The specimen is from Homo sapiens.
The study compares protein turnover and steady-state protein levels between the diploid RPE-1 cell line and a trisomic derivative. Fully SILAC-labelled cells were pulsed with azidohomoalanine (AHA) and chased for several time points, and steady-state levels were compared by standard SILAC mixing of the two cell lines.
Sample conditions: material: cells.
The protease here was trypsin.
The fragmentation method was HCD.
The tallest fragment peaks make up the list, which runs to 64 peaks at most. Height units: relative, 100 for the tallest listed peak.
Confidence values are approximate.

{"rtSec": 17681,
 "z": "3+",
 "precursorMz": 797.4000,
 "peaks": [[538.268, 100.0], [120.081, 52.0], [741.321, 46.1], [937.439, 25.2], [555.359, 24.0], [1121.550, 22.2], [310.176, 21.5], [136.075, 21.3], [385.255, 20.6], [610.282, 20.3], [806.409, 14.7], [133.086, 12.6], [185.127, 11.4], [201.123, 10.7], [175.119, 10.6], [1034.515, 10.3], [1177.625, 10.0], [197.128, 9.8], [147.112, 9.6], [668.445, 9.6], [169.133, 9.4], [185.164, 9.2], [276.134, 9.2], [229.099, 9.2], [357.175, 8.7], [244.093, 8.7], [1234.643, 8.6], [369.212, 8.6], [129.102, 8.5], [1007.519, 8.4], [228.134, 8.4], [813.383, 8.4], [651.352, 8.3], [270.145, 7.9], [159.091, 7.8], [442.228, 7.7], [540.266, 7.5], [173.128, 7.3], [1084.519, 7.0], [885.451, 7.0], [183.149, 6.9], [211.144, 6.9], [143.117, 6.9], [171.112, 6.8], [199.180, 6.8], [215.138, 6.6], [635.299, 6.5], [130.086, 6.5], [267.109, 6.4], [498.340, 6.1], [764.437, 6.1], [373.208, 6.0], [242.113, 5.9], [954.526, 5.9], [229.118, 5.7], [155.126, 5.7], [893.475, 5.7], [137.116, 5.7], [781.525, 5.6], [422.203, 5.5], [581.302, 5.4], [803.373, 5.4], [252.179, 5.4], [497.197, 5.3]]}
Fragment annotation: {"120.081": "F immonium", "129.102": "y1-18", "130.086": "y1-17", "136.075": "Y immonium", "143.117": "int. GL-28", "147.112": "y1", "169.133": "int. PV-28", "171.112": "int. GL", "183.149": "int. IP-28", "197.128": "int. PV", "211.144": "int. IP", "228.134": "int. LN", "229.099": "int. MP", "244.093": "int. NE", "267.109": "b2", "276.134": "int. FQ", "310.176": "y2", "357.175": "int. LNE", "497.197": "b4", "538.268": "y4", "610.282": "b5", "635.299": "b11(2+)", "651.352": "y5", "741.321": "b6", "764.437": "y6", "813.383": "b14(2+)", "893.475": "y7", "937.439": "b8", "1007.519": "y8", "1084.519": "b9", "1177.625": "y10"}
Candidate peptides: {"HETEIMPVFQGLNELIPMYK with an M+1 precursor": "90%"}
Monoisotopic mass: 2388.1858 Da
Intensity explained: 61%
Cleavages seen: 15 of 19
From protein: Endoplasmic reticulum aminopeptidase 1 (ERAP1, Q9NZ08)
Precursor neutral mass: 2389.178 Da (M+1 peak)
Stretches of unproven order: H1-E2, T3-E4, P7-V8, P17-M18